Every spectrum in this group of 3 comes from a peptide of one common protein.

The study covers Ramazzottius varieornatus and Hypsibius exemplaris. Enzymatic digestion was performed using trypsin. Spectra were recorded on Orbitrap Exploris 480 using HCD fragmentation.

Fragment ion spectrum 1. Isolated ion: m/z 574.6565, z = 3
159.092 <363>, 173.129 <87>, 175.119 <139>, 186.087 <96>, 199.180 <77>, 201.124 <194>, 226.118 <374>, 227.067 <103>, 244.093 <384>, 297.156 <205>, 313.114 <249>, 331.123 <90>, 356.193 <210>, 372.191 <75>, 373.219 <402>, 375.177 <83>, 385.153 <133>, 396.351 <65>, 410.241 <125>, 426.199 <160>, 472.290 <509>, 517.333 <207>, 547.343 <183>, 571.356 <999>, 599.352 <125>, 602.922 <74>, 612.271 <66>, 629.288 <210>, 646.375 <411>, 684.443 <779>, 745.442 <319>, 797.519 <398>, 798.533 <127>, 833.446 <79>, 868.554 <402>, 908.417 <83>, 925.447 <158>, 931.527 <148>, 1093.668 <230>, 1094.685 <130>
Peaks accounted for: y1 = 175.119 | y3 = 373.219 | y4 = 472.290 | y5 = 571.356 | y6 = 684.443 | y7 = 797.519 | y8 = 868.554 | y10 = 1093.668 | y10++ = 547.343 | b2 = 244.093 | b3 = 331.123 | b6 = 629.288 | b9 = 925.447 | y3-NH3 = 356.193 | b2-NH3 = 227.067 | b3-H2O = 313.114 | b4-H2O = 426.199 | b6-NH3 = 612.271 | b9-NH3 = 908.417 | int SI-CO = 173.129 | int GQ = 186.087 | int SI = 201.124 | int QP = 226.118 | int PQA = 297.156 | int PQAL = 410.241
Best hit: DQSIGQPQALIVVPTR
ID confidence: 0.99

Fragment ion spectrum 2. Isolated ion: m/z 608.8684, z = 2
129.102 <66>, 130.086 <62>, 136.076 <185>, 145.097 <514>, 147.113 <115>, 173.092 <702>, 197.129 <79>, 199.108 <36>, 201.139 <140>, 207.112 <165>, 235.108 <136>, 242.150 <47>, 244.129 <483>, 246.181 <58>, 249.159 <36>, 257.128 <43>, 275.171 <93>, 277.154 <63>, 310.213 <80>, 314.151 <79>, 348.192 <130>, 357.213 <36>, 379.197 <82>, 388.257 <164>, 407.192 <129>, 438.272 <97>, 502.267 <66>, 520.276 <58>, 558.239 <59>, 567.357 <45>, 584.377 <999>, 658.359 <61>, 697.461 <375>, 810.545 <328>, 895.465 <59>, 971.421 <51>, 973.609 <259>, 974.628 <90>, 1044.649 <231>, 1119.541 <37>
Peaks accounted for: y1 = 147.113 | y2 = 275.171 | y3 = 388.257 | y5 = 584.377 | y6 = 697.461 | y7 = 810.545 | y8 = 973.609 | y9 = 1044.649 | b2 = 173.092 | b3 = 244.129 | b4 = 407.192 | b5 = 520.276 | y1-H2O = 129.102 | y1-NH3 = 130.086 | b5-H2O = 502.267 | a2 = 145.097 | a4 = 379.197 | int PV = 197.129 | int AY-CO = 207.112 | int AY = 235.108 | int LQ = 242.150 | int YL-CO = 249.159 | int YL = 277.154 | int IPV = 310.213 | int AYL = 348.192 | int PVLQ = 438.272 | Y immonium = 136.076
Best hit: TAAYLIPVLQK
ID confidence: 0.99

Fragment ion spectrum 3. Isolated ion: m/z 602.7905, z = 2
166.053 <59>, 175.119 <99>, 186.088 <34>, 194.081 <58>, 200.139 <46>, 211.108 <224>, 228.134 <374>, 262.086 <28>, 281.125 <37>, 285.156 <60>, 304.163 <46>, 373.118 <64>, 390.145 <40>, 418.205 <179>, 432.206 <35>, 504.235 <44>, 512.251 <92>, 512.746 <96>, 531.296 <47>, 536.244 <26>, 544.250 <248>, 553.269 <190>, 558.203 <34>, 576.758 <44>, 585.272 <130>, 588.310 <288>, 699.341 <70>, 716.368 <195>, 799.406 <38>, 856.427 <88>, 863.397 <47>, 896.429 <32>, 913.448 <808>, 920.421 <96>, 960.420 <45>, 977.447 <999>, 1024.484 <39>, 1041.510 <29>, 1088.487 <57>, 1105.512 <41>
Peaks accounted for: y1 = 175.119 | y2 = 304.163 | y3 = 418.205 | y5 = 588.310 | y6 = 716.368 | y7 = 863.397 | y7++ = 432.206 | y8 = 920.421 | y9 = 977.447 | y10 = 1105.512 | b2 = 228.134 | b3 = 285.156 | y6-NH3 = 699.341 | y7-CH4SO = 799.406 | y8-CH4SO = 856.427 | y9-CH4SO = 913.448 | y9-NH3 = 960.420 | y10-CH4SO = 1041.510 | y10-NH3 = 1088.487 | y10-H2O++ = 544.250 | b2-NH3 = 211.108 | b6-CH4SO = 553.269 | a2 = 200.139 | int QG = 186.088 | int GGM[+15.9949] = 262.086 | int QGGM[+15.9949] = 390.145
Best hit: VQGGM[+15.9949]QGINER
ID confidence: 0.99

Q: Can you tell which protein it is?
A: RNA helicase (RvY_00717-1, A0A1D1UDR6, Ramazzottius varieornatus).

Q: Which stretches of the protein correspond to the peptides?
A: TAAYLIPVLQK (130-140), DQSIGQPQALIVVPTR (145-160), VQGGMQGINER (509-519).

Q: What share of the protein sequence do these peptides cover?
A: 7% of the protein: 38 of 530 residues.